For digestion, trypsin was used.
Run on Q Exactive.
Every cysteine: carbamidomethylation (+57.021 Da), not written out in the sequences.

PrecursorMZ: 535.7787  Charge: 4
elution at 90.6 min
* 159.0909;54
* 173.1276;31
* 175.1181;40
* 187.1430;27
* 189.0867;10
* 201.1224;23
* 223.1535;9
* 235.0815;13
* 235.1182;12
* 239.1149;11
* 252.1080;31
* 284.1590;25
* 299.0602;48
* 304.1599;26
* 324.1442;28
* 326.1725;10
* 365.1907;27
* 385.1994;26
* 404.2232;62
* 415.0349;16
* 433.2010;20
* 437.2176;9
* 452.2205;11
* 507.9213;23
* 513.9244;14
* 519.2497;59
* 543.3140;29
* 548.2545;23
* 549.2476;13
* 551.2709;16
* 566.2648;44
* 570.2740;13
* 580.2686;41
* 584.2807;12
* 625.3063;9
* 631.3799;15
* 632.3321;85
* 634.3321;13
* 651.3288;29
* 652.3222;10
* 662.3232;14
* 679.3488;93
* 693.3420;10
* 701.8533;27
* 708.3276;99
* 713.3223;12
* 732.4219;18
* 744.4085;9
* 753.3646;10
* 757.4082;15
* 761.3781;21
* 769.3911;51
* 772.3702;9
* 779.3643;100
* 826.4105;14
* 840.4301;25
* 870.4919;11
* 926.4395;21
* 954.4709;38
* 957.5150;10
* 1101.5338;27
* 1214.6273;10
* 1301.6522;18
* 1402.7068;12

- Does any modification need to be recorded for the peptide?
  The answer is no.

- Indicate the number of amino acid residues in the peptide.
  Its length is 18 residues.

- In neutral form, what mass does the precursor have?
  The neutral mass is 2139.086 Da, from (m/z − 1.00728) × 4.

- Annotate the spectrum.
  175.12 y1
404.22 y3
519.25 y4
632.33 y5
769.39 y6
385.20 y6^2
840.43 y7
954.47 y8
1101.53 y9
551.27 y9^2
1214.63 y10
1301.65 y11
651.33 y11^2
1402.71 y12
701.85 y12^2
513.92 y13^3
693.34 y12-17^2
761.38 y13-18^2
284.16 b3-18
187.14 a2
173.13 int(SL-28)
189.09 int(TS)
201.12 int(SL)
239.11 int(HT)
324.14 int(WH)
159.09 imm. W

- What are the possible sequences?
  ITSLWHTSLFNAHIDTQR
Assignment confidence: almost certain
Probable second peptide in the scan: NHISNLFAGAFEER (3+, m/z 535.60): b2 252.11, y2 304.16, b3 365.19, y3 433.20, b4 452.22, b5 566.26, y4 580.27, b6 679.35, y6 708.33, y7 779.36